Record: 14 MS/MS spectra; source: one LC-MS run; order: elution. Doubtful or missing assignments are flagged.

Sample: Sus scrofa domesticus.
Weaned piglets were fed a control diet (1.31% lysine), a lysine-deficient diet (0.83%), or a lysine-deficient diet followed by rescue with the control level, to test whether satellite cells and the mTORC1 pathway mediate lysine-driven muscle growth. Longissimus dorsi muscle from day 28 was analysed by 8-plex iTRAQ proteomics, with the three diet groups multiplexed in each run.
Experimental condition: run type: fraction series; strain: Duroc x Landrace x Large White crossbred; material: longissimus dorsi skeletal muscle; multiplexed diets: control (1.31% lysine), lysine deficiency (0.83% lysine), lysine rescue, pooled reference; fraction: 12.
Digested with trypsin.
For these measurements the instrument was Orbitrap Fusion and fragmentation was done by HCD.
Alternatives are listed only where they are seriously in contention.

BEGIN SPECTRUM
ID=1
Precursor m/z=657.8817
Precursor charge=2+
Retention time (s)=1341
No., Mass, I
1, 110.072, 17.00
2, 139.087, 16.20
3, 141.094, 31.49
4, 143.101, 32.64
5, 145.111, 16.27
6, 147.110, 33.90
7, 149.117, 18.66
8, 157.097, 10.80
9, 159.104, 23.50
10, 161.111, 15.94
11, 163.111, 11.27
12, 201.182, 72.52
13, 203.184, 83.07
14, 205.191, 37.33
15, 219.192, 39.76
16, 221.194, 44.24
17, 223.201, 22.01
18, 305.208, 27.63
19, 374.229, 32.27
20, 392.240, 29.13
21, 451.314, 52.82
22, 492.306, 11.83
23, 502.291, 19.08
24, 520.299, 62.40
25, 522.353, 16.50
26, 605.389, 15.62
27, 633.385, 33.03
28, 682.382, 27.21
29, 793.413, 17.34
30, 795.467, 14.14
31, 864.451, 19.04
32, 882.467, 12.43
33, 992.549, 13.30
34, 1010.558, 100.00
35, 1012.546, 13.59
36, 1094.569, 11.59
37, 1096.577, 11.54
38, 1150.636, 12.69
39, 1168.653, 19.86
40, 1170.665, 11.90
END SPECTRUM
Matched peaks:
451.31  y(1)
522.35  y(2)
682.38  y(3)
795.47  y(4)
520.30  b(3)
633.39  b(4)
793.41  b(5)
864.45  b(6)
502.29  b(3)-H2O
492.31  a(3)
605.39  a(4)
Matches:
  (itraq8)-AGSLC(cam)AK(itraq8) (confidence 65%)

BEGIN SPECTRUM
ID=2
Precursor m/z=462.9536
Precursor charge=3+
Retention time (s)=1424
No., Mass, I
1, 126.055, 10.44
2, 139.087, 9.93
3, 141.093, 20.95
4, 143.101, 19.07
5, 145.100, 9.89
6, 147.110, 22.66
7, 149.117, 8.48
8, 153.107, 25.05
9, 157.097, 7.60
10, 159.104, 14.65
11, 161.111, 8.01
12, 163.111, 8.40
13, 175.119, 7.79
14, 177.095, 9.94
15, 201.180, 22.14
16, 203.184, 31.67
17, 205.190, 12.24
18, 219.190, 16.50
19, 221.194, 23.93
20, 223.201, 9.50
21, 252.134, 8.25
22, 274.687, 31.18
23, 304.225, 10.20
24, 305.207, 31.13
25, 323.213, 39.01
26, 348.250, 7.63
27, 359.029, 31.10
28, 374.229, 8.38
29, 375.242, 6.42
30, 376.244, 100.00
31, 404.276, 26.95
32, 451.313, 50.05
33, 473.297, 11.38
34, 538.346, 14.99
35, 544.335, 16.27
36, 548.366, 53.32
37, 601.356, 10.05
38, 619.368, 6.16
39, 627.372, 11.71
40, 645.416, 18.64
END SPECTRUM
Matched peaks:
451.31  y(1)
548.37  y(2)
274.69  y(2)^2+
645.42  y(3)
323.21  y(3)^2+
376.24  b(1)
473.30  b(2)
544.34  b(3)
627.37  b(4)-H2O
348.25  a(1)
305.21  cleaved tag
Matches:
  (itraq8)-APATPPPK(itraq8) (confidence 80%)

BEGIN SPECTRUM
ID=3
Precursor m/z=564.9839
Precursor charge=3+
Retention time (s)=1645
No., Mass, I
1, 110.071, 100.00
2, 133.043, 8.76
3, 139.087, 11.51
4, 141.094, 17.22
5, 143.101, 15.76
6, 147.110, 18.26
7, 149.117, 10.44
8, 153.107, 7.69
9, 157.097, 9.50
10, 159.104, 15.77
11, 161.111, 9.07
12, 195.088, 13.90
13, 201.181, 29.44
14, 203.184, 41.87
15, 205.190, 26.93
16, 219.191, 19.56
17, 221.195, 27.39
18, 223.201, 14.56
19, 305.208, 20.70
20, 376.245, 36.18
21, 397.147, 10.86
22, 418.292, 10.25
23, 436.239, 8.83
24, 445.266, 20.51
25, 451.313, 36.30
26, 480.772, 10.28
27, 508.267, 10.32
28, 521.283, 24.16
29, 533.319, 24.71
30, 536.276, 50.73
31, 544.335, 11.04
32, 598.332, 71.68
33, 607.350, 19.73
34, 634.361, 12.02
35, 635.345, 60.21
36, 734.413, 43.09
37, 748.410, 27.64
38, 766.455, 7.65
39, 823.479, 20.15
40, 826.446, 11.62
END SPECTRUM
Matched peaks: none
Matches: none found

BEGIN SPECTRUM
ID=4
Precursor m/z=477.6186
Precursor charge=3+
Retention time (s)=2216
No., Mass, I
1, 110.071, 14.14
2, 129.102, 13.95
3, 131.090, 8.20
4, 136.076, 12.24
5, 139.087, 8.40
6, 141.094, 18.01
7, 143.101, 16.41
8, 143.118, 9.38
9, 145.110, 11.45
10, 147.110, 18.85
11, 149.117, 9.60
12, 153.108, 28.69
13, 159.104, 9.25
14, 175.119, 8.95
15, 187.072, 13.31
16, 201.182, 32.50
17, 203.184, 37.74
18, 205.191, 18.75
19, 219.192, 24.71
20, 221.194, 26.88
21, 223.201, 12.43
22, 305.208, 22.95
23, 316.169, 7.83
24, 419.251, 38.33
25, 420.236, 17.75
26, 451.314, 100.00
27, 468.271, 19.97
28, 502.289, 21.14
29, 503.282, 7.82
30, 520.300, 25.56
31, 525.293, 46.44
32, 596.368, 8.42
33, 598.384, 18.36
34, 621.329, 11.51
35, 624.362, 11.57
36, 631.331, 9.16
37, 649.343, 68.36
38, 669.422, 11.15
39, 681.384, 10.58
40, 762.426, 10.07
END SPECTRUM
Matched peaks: none
Matches: unknown

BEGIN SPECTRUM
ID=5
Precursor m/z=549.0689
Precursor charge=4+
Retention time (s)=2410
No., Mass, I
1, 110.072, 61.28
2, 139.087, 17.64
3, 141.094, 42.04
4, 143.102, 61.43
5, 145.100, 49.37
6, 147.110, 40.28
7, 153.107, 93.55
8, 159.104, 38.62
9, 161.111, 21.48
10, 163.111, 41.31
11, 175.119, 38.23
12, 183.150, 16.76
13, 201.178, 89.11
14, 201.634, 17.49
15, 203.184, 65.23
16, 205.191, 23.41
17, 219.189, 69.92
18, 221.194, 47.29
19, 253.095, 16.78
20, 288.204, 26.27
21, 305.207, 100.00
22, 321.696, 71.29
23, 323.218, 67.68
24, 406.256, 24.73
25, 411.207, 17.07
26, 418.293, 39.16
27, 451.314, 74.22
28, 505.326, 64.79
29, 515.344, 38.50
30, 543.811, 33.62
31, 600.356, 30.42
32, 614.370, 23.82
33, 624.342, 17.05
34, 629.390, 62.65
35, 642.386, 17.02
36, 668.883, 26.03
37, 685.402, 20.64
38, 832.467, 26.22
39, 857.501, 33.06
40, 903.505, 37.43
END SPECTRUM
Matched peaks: none
Matches: unidentified

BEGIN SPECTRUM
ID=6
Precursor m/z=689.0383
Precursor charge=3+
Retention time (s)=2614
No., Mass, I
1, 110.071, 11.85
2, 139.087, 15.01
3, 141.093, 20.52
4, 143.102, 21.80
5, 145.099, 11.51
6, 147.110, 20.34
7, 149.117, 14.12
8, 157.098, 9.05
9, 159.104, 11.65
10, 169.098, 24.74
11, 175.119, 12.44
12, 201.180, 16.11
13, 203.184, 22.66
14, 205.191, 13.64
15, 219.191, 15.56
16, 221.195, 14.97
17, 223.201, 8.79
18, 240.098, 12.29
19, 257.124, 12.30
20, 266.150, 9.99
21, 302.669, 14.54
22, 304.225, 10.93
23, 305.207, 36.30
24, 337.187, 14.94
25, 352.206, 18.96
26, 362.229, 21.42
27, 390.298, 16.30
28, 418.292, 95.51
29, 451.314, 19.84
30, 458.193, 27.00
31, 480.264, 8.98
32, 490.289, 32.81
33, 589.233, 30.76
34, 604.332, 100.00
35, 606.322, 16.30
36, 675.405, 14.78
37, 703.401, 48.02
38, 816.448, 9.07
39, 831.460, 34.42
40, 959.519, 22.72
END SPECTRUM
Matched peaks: none
Matches: not identified

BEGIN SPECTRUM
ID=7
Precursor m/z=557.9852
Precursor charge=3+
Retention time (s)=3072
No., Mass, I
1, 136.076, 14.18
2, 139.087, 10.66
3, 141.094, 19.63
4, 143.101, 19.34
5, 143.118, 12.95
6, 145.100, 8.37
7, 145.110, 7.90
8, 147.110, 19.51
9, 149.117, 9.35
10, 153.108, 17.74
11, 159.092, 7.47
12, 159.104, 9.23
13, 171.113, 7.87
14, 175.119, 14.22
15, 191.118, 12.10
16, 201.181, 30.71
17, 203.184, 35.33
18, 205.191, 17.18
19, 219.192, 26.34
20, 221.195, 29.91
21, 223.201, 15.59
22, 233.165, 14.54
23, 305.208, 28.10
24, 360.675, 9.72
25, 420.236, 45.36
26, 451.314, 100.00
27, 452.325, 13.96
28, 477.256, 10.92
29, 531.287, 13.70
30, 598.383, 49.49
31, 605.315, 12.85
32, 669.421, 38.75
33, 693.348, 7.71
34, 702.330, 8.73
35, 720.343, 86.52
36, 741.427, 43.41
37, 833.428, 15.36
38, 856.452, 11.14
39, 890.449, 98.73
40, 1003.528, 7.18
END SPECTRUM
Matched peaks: none
Matches: none found

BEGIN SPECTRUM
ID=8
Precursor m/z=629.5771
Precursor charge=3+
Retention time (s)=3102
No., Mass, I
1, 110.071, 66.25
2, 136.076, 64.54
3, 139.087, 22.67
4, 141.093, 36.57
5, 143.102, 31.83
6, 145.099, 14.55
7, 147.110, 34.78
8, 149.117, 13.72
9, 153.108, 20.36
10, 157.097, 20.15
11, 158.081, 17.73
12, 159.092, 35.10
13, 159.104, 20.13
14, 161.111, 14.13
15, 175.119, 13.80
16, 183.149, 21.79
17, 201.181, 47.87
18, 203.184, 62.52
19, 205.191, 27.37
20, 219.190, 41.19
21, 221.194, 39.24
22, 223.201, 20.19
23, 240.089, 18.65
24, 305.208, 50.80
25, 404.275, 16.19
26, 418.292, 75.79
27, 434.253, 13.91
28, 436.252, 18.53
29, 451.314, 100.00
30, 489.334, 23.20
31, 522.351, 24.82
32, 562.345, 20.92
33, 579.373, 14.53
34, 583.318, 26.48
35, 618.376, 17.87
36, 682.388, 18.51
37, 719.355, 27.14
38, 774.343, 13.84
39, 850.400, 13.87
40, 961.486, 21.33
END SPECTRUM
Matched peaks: none
Matches: no confident match

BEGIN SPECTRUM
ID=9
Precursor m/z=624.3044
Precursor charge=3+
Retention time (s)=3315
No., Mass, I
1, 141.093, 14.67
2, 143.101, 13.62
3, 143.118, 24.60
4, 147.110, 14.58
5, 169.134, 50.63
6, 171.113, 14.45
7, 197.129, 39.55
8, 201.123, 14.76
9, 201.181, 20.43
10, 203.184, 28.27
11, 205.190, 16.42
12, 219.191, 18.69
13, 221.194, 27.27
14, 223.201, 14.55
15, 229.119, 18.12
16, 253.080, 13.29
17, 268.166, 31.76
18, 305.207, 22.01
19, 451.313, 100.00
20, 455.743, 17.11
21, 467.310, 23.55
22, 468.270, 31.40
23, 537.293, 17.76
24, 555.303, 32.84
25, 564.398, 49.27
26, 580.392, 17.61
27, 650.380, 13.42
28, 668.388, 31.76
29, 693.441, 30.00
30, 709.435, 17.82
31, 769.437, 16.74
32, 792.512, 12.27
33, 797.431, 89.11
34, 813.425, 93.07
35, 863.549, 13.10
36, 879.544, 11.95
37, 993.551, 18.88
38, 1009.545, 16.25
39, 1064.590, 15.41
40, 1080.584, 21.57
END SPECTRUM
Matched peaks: none
Matches: no peptide assigned

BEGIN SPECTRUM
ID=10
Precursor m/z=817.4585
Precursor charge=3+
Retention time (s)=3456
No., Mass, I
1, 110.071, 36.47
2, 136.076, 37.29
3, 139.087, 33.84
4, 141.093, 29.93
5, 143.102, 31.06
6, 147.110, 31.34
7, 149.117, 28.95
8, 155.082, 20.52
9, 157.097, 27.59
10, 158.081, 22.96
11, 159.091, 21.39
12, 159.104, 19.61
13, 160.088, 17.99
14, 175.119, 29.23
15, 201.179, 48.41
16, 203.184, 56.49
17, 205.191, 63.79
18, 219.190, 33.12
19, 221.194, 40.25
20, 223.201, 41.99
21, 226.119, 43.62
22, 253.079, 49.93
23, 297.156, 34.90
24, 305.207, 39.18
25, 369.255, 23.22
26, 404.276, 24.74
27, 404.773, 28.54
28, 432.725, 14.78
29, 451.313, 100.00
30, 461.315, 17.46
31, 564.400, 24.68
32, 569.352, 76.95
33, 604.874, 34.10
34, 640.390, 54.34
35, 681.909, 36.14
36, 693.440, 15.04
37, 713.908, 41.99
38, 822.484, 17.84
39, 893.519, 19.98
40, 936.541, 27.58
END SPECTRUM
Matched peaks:
451.31  y(1)
564.40  y(2)
693.44  y(3)
822.48  y(4)
893.52  y(5)
369.26  b(1)^2+
404.77  b(2)^2+
461.32  b(3)^2+
569.35  b(5)^2+
604.87  b(6)^2+
640.39  b(7)^2+
713.91  b(8)^2+
Matches:
  (itraq8)-K(itraq8)AITDAAM(ox)MAEELK(itraq8) (confidence 95%)
Modifications: an iTRAQ 8-plex tag on the N-terminus, an iTRAQ 8-plex tag on K1, oxidation on M8 and an iTRAQ 8-plex tag on K14 | Matched intensity: 33% | Order not shown by the fragments: T4-D5

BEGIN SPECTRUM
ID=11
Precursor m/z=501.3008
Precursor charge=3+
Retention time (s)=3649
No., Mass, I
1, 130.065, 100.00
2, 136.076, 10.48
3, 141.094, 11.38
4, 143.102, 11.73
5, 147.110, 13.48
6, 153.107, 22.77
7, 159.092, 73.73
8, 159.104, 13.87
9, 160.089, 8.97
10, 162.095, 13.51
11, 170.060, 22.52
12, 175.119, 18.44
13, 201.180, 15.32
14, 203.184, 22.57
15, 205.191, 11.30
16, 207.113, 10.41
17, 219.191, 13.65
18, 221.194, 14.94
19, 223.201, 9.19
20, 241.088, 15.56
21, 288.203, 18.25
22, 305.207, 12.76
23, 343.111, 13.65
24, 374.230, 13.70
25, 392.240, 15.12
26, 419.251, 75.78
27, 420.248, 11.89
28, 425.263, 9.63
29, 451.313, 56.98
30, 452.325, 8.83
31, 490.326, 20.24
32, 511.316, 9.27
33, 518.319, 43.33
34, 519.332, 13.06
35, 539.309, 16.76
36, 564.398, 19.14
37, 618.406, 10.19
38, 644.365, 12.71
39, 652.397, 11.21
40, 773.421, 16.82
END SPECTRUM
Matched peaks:
451.31  y(1)
564.40  y(2)
419.25  b(1)
518.32  b(2)
773.42  b(4)-H2O
490.33  a(2)
159.09  W immonium
Matches:
  (itraq8)-NVWSFLK(itraq8) (confidence 55%)

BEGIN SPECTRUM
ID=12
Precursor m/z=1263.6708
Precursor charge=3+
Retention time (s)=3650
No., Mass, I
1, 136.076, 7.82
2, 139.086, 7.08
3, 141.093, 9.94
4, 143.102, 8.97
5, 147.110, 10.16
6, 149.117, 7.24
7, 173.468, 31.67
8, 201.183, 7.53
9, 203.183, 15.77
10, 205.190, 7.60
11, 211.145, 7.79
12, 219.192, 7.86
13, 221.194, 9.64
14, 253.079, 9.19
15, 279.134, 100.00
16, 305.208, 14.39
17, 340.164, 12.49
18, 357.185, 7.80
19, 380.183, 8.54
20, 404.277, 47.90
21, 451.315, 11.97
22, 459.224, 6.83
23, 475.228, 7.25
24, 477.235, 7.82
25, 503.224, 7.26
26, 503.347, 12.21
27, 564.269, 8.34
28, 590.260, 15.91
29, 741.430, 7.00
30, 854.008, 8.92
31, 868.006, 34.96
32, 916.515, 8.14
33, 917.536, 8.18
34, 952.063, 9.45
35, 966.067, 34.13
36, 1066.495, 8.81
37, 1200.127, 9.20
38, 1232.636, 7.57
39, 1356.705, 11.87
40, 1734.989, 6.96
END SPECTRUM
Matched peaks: none
Matches: no reliable match

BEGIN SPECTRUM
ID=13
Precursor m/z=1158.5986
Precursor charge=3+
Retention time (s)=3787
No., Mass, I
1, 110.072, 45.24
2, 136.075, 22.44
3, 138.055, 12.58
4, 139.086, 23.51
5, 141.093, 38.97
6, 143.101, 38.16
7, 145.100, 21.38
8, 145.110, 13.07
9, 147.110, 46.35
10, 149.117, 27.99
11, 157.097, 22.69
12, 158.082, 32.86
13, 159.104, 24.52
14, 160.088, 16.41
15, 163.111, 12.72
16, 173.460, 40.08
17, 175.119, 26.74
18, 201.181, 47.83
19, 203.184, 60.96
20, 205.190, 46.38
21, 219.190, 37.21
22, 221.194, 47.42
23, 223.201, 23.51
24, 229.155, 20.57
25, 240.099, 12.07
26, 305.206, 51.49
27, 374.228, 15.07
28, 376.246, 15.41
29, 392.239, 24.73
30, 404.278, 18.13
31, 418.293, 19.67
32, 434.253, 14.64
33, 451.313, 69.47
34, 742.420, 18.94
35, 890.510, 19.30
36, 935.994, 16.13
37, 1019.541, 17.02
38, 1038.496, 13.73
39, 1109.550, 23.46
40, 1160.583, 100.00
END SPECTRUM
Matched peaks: none
Matches: unassigned

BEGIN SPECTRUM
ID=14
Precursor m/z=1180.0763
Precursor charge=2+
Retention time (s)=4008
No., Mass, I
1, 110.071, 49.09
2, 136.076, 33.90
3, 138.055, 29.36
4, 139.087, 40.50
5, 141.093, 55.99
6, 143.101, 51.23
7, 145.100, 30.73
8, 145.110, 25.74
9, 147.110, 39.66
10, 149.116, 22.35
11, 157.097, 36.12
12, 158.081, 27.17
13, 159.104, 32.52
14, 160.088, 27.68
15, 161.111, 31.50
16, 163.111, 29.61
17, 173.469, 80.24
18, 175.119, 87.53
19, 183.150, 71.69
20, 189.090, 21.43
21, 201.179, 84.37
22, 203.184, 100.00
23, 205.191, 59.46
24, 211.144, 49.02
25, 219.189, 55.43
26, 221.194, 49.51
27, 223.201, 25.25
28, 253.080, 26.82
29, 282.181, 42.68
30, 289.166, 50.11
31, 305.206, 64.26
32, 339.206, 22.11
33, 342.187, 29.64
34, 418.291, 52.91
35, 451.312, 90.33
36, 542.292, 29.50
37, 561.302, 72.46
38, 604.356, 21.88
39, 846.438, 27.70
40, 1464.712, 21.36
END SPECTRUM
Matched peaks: none
Matches: unidentified